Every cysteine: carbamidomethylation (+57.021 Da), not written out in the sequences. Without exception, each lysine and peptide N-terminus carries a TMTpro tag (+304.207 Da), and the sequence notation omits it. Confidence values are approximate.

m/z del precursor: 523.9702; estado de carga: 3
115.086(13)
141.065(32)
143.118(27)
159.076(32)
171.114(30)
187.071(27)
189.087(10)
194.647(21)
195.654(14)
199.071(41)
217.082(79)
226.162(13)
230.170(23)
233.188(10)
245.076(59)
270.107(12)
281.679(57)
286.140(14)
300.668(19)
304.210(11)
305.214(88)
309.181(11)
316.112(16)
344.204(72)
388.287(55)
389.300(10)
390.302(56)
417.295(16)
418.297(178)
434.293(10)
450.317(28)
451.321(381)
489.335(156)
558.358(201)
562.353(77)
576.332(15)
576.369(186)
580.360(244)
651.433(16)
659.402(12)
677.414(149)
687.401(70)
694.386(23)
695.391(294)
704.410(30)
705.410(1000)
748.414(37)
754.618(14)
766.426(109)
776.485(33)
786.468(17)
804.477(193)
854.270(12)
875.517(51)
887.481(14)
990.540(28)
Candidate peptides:
- IASEVADEK (near certain)
Molecular formula: C56[13C]14H118N12[15N]4O23; Calculated monoisotopic mass: 1568.8907 Da; Error: -1.2 ppm; Intensity explained: 90%; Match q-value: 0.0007; Protein: Glycerol-3-phosphate dehydrogenase [NAD(+)], cytoplasmic (GPD1, P21695); Measured neutral mass: 1568.889 Da; Specificity: one end was not made by the enzyme; Residues whose order the peaks leave open: none
Fragment ions: {"int(AS-H2O)": 141.07, "int(VA-CO)": 143.12, "int(AS)": 159.08, "int(VA)": 171.11, "int(AD)": 187.07, "int(SE-CO)": 189.09, "int(SE-H2O)": 199.07, "int(SE)": 217.08, "y1++": 226.16, "int(DE)": 245.08, "y2-H2O++": 281.68, "int(VAD)": 286.14, "tag ion": 305.21, "int(ADE)": 316.11, "a1+": 390.30, "b1+": 418.30, "y1-NH3+": 434.29, "y1+": 451.32, "b2+": 489.34, "b3-H2O+": 558.36, "y2-H2O+": 562.35, "b3+": 576.37, "y2+": 580.36, "a4+": 677.41, "b4-H2O+": 687.40, "y3+": 695.39, "b4+": 705.41, "y4-H2O+": 748.41, "y4+": 766.43, "a5+": 776.49, "b5-H2O+": 786.47, "b5+": 804.48, "b6+": 875.52, "b7+": 990.54}

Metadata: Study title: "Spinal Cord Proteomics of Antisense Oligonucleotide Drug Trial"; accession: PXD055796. Organism of origin: Homo sapiens. Sample conditions: run type: fraction series; material: spinal cord tissue; extract: high-pH reversed-phase peptide fraction; fraction: 60. Enzyme: trypsin. Measured on Orbitrap Astral (HCD).